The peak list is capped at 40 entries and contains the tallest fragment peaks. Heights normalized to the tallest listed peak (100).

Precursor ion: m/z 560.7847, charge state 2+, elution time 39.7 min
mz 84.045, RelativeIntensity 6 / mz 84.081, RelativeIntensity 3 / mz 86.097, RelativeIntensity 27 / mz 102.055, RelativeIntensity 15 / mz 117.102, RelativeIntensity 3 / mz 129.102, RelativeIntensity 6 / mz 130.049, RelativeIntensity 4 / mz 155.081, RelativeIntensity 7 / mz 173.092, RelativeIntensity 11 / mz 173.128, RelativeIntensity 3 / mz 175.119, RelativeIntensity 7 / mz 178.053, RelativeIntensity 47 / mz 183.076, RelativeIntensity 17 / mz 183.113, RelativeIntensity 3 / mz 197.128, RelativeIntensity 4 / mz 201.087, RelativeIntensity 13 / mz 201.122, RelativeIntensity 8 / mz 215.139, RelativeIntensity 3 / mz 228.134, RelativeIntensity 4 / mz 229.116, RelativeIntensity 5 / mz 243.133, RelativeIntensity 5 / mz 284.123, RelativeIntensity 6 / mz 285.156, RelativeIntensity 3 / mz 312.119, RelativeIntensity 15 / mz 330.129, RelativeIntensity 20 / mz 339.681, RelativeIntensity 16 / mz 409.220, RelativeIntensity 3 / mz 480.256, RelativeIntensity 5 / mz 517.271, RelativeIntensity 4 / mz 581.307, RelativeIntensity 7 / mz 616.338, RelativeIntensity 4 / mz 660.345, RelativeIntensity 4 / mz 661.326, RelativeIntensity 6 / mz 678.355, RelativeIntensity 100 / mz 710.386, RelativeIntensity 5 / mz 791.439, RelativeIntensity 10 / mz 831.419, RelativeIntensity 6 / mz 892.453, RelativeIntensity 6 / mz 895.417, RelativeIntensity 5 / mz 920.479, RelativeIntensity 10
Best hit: EAELPTAYAR (0.99)
Modifications: none; Matched intensity: 69%; Backbone bonds with an ion: 7 of 9; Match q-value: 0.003; Protein: Large ribosomal subunit protein uL22 (rplV, A0A9R0U636); Organism: Amycolatopsis mediterranei; Termini: one end was not made by the enzyme
Peak identities: 678.36: y6; 86.10: immonium L/I; 330.13: b3; 183.08: b2-H2O; 339.68: y6²⁺; 102.06: a1; 312.12: b3-H2O; 201.09: b2; 173.09: a2; 920.48: y8; 791.44: y7; 581.31: y5; 175.12: y1; 84.05: immonium E-H2O; 661.33: y6-NH3; 480.26: y4; 243.13: int EL; 660.35: y6-H2O; 409.22: y3; 215.14: int EL-CO

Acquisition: This sample is of Amycolatopsis mediterranei S699 origin. Sample details: material: cells. Proteins were cut into peptides with trypsin. The measurements were made on Q Exactive.